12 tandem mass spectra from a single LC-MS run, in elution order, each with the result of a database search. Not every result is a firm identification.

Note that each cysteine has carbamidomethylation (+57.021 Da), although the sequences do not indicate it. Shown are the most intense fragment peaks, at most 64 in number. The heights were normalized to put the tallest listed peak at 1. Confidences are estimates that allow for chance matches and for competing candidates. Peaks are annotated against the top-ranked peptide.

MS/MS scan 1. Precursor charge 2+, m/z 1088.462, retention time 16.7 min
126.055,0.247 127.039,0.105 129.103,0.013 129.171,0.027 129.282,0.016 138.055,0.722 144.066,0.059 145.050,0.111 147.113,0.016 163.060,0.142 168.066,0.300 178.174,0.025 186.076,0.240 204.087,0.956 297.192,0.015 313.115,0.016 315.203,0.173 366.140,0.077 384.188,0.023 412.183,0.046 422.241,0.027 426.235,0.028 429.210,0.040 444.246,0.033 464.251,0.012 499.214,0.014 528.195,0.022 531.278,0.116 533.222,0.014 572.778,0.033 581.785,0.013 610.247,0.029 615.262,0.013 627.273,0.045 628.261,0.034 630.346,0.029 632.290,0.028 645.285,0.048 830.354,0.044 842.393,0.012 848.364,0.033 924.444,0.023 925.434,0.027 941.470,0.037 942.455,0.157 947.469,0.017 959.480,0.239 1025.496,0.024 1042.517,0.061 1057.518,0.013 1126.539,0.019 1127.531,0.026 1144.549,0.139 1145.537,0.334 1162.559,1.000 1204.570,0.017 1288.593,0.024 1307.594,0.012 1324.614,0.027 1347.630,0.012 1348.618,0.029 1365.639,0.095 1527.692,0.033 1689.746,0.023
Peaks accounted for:
147.113: y1
315.203: y3
444.246: y4
531.278: y5
630.346: y6
429.210: b4
645.285: b6
129.103: y1-H2O
297.192: y3-H2O
426.235: y4-H2O
313.115: b3-NH3
412.183: b4-NH3
499.214: b5-NH3
627.273: b6-H2O
628.261: b6-NH3
138.055: HexNAc fragment oxonium
144.066: HexNAc fragment oxonium
168.066: HexNAc-2H2O oxonium
186.076: HexNAc-H2O oxonium
204.087: HexNAc oxonium
366.140: HexHexNAc oxonium
528.195: Hex2HexNAc oxonium
581.785: Y1^2+
959.480: Y0
1162.559: Y1
1365.639: Y2
1527.692: Y3
1689.746: Y4
Proposed peptide: QSN[Glycan:HexNAc2Hex5]VSEPAK, 0.90
Share of listed intensity explained: 70%
Protein: Apolipoprotein D (Apod, P51910)
Position in protein: 96-104
Residues the ladder does not order: Q1-N3, P7-A8

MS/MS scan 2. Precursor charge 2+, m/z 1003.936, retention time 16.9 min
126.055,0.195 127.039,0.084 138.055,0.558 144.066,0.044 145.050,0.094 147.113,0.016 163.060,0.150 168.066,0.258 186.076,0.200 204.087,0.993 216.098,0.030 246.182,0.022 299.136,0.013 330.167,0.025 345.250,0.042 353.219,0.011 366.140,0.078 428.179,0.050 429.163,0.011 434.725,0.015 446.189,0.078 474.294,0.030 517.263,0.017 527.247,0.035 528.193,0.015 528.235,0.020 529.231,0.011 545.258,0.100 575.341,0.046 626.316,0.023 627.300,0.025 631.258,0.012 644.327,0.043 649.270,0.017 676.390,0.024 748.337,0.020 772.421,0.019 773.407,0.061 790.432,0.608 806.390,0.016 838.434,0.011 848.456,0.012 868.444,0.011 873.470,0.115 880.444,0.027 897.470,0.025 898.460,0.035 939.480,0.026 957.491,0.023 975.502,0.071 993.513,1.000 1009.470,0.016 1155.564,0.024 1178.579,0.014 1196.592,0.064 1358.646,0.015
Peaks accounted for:
147.113: y1
246.182: y2
345.250: y3
474.294: y4
575.341: y5
676.390: y6
216.098: b2
446.189: b4
545.258: b5
644.327: b6
299.136: b3-H2O
428.179: b4-H2O
429.163: b4-NH3
527.247: b5-H2O
528.235: b5-NH3
626.316: b6-H2O
627.300: b6-NH3
517.263: a5
138.055: HexNAc fragment oxonium
144.066: HexNAc fragment oxonium
168.066: HexNAc-2H2O oxonium
186.076: HexNAc-H2O oxonium
204.087: HexNAc oxonium
366.140: HexHexNAc oxonium
528.193: Hex2HexNAc oxonium
790.432: Y0
993.513: Y1
1196.592: Y2
1358.646: Y3
330.167: internal-TEV
Proposed peptide: N[Glycan:HexNAc2Hex5]TTEVVK, 0.90
Share of listed intensity explained: 80%
Residues the ladder does not order: none

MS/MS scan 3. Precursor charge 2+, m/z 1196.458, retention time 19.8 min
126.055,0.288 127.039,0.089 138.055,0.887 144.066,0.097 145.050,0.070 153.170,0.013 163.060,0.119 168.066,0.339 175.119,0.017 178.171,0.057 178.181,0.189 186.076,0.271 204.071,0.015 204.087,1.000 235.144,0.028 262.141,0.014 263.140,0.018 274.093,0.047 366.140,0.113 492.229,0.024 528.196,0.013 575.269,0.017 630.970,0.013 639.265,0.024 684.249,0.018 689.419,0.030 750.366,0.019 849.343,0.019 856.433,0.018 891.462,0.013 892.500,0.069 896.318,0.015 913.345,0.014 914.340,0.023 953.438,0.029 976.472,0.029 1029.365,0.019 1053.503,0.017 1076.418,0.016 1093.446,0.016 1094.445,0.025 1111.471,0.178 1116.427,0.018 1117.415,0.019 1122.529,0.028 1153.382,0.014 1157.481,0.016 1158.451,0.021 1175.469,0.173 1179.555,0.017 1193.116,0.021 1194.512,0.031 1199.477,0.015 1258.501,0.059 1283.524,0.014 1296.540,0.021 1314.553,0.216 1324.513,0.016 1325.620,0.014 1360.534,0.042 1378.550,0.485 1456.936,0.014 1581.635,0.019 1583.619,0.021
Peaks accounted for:
262.141: y2
492.229: y4
639.265: y5
913.345: y7
1076.418: y8
263.140: b2
684.249: b5
914.340: b7
1029.365: b8
575.269: y5-CH4SO
849.343: y7-CH4SO
896.318: b7-H2O
235.144: a2
138.055: HexNAc fragment oxonium
144.066: HexNAc fragment oxonium
168.066: HexNAc-2H2O oxonium
186.076: HexNAc-H2O oxonium
204.087: HexNAc oxonium
366.140: HexHexNAc oxonium
528.196: Hex2HexNAc oxonium
1175.469: Y0
1378.550: Y1
1581.635: Y2
Proposed peptide: VYCN[Glycan:HexNAc2Hex5]M[Oxidation]TEDK, 0.90
Share of listed intensity explained: 65%
Residues the ladder does not order: C3-N4, T6-E7

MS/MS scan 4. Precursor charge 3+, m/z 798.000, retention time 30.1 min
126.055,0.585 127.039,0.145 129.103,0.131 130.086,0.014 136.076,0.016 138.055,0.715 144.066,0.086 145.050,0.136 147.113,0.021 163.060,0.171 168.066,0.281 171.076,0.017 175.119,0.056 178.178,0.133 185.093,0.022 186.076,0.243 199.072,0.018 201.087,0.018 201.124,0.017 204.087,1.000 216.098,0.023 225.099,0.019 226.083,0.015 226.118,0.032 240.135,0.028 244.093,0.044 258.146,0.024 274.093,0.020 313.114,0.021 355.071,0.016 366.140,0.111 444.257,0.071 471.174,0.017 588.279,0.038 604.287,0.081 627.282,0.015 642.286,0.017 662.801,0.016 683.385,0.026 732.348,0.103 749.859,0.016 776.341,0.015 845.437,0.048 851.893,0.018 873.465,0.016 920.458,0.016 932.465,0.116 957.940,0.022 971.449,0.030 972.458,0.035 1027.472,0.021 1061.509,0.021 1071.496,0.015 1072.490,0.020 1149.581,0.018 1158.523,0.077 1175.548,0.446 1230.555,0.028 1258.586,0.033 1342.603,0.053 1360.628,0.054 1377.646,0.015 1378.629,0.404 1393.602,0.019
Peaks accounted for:
175.119: y1
444.257: y4
604.287: y5
732.348: y6
845.437: y7
932.465: y8
1061.509: y9
244.093: b2
226.083: b2-H2O
313.114: b3-H2O
216.098: a2
138.055: HexNAc fragment oxonium
144.066: HexNAc fragment oxonium
168.066: HexNAc-2H2O oxonium
186.076: HexNAc-H2O oxonium
204.087: HexNAc oxonium
366.140: HexHexNAc oxonium
588.279: Y0^2+
1175.548: Y0
1378.629: Y1
201.124: internal-SL
Proposed peptide: N[Glycan:HexNAc2Hex5]ESLQCPTAR, 0.90
Share of listed intensity explained: 64%
Protein: Choline transporter-like protein 2 (Slc44a2, Q8BY89)
Position in protein: 417-426
Residues the ladder does not order: P7-A9

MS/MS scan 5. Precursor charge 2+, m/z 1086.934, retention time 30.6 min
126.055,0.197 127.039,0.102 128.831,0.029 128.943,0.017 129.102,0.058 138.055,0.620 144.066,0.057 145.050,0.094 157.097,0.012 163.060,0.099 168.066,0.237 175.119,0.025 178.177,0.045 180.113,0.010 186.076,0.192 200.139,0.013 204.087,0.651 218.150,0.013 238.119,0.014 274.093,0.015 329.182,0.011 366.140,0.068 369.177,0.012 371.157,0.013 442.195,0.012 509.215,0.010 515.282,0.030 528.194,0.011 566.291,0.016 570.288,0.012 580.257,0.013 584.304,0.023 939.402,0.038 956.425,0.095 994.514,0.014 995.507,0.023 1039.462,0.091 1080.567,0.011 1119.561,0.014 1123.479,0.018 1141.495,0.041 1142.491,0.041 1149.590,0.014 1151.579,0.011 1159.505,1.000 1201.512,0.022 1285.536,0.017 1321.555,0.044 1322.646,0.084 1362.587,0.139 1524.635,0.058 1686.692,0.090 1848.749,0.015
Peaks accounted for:
175.119: y1
509.215: y4
138.055: HexNAc fragment oxonium
144.066: HexNAc fragment oxonium
168.066: HexNAc-2H2O oxonium
186.076: HexNAc-H2O oxonium
204.087: HexNAc oxonium
366.140: HexHexNAc oxonium
528.194: Hex2HexNAc oxonium
580.257: Y1^2+
956.425: Y0
1159.505: Y1
1362.587: Y2
1524.635: Y3
1686.692: Y4
1848.749: Y5
Proposed peptide: YGIN[Glycan:HexNAc2Hex5]CSSR, 0.90
Share of listed intensity explained: 71%
Residues the ladder does not order: Y1-N4, C5-S7

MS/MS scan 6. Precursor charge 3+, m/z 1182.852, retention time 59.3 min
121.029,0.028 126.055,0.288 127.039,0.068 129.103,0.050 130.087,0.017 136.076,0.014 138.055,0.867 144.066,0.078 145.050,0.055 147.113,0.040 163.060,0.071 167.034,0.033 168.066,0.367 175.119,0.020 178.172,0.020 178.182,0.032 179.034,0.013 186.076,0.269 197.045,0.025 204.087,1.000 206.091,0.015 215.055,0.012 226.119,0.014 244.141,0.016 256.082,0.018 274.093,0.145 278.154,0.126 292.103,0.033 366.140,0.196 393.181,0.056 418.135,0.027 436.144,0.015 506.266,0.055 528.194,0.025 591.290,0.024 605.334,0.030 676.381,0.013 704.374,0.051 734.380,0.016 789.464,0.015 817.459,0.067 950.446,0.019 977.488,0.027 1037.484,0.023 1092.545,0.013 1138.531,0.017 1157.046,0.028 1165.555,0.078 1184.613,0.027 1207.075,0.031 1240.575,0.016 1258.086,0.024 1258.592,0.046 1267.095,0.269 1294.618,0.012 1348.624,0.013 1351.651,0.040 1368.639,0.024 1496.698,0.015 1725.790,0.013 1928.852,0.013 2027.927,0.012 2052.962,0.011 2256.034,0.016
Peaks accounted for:
147.113: y1
278.154: y2
393.181: y3
506.266: y4
605.334: y5
734.380: y6
950.446: y8
1037.484: y9
1138.531: y10
244.141: b2
591.290: b5
704.374: b6
817.459: b7
977.488: b8
1725.790: b15
2052.962: b18
129.103: y1-H2O
130.087: y1-NH3
676.381: a6
789.464: a7
138.055: HexNAc fragment oxonium
144.066: HexNAc fragment oxonium
168.066: HexNAc-2H2O oxonium
186.076: HexNAc-H2O oxonium
204.087: HexNAc oxonium
366.140: HexHexNAc oxonium
528.194: Hex2HexNAc oxonium
1165.555: Y0^2+
1267.095: Y1^2+
1368.639: Y2^2+
136.076: imm(Y)
Proposed peptide: RSPSYIICNTTSSEEVLDMK plus an N-glycan near 1216 Da; its composition is open, 0.90

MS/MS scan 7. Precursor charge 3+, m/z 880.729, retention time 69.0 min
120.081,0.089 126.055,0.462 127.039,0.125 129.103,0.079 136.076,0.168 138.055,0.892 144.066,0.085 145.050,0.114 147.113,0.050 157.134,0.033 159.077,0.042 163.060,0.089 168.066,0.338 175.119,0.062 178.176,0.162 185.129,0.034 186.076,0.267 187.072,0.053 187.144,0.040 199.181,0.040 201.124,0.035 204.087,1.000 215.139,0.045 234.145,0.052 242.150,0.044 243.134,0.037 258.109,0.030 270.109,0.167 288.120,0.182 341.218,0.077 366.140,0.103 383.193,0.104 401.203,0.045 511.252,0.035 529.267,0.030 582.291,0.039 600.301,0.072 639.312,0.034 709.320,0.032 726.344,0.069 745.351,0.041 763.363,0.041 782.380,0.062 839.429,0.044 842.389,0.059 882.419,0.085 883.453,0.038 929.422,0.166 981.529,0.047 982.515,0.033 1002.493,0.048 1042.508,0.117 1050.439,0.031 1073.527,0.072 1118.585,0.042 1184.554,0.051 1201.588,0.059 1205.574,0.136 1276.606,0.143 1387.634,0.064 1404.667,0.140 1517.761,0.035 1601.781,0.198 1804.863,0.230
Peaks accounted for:
147.113: y1
234.145: y2
639.312: y6
726.344: y7
839.429: y8
1002.493: y9
1073.527: y10
1201.588: y11
187.072: b2
288.120: b3
401.203: b4
529.267: b5
600.301: b6
763.363: b7
129.103: y1-H2O
709.320: y7-NH3
1184.554: y11-NH3
270.109: b3-H2O
383.193: b4-H2O
511.252: b5-H2O
582.291: b6-H2O
745.351: b7-H2O
159.077: a2
138.055: HexNAc fragment oxonium
144.066: HexNAc fragment oxonium
168.066: HexNAc-2H2O oxonium
186.076: HexNAc-H2O oxonium
204.087: HexNAc oxonium
366.140: HexHexNAc oxonium
1601.781: Y0
1804.863: Y1
187.144: internal-TI-CO
201.124: internal-LS
215.139: internal-TI
242.150: internal-IQ
120.081: imm(F)
136.076: imm(Y)
Proposed peptide: DATIQAYLSSGNFSK carrying about 1038 Da of N-glycan of unsettled composition, 0.90

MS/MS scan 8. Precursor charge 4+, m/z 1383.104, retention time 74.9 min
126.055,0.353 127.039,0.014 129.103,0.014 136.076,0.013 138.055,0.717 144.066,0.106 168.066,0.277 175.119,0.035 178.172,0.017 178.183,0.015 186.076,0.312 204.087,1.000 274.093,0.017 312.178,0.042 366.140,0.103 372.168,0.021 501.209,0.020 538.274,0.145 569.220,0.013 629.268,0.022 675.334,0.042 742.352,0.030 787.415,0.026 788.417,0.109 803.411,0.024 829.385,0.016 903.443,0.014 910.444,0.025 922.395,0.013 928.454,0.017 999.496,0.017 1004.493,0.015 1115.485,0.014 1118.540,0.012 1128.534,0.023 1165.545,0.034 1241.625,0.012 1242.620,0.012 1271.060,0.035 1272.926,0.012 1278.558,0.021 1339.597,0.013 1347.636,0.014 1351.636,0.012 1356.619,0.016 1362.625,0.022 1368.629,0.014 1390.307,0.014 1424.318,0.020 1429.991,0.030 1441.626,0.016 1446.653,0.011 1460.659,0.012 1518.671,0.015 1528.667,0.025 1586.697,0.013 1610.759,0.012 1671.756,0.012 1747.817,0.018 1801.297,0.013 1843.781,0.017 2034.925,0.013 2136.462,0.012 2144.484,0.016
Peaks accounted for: -
Proposed peptide: no confident match

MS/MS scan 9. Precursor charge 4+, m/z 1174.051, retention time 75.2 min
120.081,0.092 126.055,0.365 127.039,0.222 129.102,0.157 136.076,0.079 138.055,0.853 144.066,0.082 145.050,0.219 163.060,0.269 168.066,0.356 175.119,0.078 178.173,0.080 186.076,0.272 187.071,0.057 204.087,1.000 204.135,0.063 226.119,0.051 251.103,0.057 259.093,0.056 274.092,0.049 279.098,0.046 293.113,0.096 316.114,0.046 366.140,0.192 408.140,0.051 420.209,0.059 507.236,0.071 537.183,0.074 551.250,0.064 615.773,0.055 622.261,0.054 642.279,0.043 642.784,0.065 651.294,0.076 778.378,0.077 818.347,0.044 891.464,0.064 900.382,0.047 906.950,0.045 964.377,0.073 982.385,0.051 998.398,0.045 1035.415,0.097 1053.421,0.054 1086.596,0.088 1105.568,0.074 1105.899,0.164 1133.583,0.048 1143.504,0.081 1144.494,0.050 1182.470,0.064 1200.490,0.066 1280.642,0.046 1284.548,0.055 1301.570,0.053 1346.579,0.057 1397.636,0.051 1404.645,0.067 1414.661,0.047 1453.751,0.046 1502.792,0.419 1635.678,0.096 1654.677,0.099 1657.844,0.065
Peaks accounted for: -
Proposed peptide: unknown

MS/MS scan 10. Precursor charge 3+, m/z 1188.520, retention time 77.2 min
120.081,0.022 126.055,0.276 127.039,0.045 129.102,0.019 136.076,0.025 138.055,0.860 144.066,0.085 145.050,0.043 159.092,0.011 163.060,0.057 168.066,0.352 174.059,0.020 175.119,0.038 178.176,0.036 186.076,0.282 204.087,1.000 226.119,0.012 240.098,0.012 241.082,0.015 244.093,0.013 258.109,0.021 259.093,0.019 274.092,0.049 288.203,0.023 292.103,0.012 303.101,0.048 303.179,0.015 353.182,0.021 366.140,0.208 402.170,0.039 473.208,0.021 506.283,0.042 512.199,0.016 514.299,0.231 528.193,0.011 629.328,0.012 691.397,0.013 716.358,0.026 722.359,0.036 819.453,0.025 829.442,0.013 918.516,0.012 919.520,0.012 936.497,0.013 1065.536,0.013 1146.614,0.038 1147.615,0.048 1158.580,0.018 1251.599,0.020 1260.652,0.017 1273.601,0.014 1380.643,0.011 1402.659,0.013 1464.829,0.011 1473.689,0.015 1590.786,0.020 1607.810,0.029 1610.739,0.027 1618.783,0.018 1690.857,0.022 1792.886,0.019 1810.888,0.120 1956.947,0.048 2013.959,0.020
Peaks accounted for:
175.119: y1
288.203: y2
514.299: y4
629.328: y5
716.358: y6
829.442: y7
258.109: b2
240.098: b2-H2O
241.082: b2-NH3
353.182: b3-H2O
138.055: HexNAc fragment oxonium
144.066: HexNAc fragment oxonium
168.066: HexNAc-2H2O oxonium
186.076: HexNAc-H2O oxonium
204.087: HexNAc oxonium
366.140: HexHexNAc oxonium
512.199: HexHexNAcFuc oxonium
528.193: Hex2HexNAc oxonium
1607.810: Y0
1810.888: Y1
1956.947: Y1+Fuc
2013.959: Y2
120.081: imm(F)
Proposed peptide: EQLFFNLSDPELR carrying about 1956 Da of N-glycan of unsettled composition, 0.90

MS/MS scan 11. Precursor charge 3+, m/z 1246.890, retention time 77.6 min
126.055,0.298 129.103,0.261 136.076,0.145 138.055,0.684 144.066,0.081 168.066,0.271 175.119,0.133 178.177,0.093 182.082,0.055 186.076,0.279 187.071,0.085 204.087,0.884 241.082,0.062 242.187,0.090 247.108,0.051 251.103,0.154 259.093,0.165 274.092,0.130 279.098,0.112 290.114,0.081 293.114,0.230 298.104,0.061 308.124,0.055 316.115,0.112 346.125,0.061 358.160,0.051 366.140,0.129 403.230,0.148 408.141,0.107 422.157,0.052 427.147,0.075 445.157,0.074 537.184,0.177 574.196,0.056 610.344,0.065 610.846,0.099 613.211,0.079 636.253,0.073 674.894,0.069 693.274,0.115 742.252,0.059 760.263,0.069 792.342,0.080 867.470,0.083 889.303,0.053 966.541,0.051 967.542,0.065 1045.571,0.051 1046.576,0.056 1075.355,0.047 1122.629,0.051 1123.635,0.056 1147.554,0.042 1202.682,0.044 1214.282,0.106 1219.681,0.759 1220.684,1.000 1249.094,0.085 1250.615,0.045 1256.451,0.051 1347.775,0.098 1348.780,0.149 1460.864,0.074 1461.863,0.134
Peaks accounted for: -
Proposed peptide: not identified

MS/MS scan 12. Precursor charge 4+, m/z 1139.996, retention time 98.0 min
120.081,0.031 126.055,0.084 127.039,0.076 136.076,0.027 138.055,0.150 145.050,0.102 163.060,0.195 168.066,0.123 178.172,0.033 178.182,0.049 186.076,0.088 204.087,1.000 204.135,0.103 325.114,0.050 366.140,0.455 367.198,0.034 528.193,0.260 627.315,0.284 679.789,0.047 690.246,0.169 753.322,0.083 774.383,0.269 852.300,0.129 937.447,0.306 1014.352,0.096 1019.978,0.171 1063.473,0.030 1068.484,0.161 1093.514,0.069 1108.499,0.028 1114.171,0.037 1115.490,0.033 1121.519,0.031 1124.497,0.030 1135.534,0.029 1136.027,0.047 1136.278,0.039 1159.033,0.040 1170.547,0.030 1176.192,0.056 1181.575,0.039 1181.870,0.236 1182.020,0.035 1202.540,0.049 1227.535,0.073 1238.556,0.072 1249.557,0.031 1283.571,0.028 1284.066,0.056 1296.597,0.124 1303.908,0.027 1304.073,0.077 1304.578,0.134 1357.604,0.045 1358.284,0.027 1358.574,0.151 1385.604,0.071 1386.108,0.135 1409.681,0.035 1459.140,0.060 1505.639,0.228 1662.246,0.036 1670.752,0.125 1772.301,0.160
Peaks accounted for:
204.135: y2
367.198: y3
627.315: y5
774.383: y6
937.447: y7
1068.484: y8
1181.575: y9
1296.597: y10
1409.681: y11
1227.535: b11
1358.574: b12
679.789: b12^2+
1505.639: b13
753.322: b13^2+
1202.540: b22^2+
1284.066: b23^2+
1357.604: b24^2+
138.055: HexNAc fragment oxonium
168.066: HexNAc-2H2O oxonium
186.076: HexNAc-H2O oxonium
204.087: HexNAc oxonium
366.140: HexHexNAc oxonium
528.193: Hex2HexNAc oxonium
1114.171: Y0^3+
1181.870: Y1^3+
1249.557: Y2^3+
1670.752: Y0^2+
1772.301: Y1^2+
120.081: imm(F)
136.076: imm(Y)
Proposed peptide: DEDAENLGHFVMFPANGSIDLMYFPYYGK, glycosylated (about 1216 Da of glycan, composition uncertain), 0.90

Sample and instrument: enzyme=trypsin. Setup: Orbitrap Fusion Lumos, HCD.